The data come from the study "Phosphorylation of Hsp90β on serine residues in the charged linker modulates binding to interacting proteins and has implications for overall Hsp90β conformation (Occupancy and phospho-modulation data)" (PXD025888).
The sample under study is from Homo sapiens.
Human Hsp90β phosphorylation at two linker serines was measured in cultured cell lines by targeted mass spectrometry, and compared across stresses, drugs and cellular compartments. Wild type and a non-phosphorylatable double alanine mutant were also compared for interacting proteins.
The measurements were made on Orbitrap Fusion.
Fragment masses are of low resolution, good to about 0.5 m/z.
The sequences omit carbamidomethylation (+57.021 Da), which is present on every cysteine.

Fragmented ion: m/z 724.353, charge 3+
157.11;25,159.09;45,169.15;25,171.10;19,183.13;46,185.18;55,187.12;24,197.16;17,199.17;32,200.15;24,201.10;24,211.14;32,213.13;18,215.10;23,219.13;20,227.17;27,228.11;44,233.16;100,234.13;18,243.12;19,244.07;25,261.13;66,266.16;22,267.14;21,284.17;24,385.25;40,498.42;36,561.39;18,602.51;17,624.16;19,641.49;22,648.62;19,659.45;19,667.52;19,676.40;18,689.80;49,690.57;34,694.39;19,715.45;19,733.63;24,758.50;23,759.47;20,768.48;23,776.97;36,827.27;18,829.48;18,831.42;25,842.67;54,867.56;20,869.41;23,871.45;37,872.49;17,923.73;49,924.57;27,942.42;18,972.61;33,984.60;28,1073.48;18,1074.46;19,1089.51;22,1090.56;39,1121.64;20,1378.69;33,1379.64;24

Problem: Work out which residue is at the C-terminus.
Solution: Lysine [K].

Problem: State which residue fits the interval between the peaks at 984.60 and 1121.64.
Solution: gap=137.04; residue=histidine (H); residue mass=137.06

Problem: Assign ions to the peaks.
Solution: {"284.17": "y2", "385.25": "y3", "498.42": "y4", "871.45": "y7", "984.60": "y8", "1121.64": "y9", "561.39": "y9++", "641.49": "y10++", "1378.69": "y11", "689.80": "y11++", "733.63": "y12++", "776.97": "y13++", "842.67": "y14++", "923.73": "y15++", "972.61": "y16++", "228.11": "b2", "715.45": "b12++", "266.16": "y2-H2O", "211.14": "b2-NH3", "872.49": "y7 13C", "1379.64": "y11 13C"}

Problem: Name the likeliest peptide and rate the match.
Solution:
#1 INPYMSSPCHIEMILTEK[Label:13C(6)15N(2)] (0.99)

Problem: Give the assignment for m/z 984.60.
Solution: Peak at m/z 984.60, assigned y8: the last 8 residues (IEMILTEK), charge 1+.

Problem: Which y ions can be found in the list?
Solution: y2, y3, y4, y7, y8, y9, y10, y11, y12, y13, y14, y15 and y16.

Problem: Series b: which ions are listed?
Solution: b2 and b12.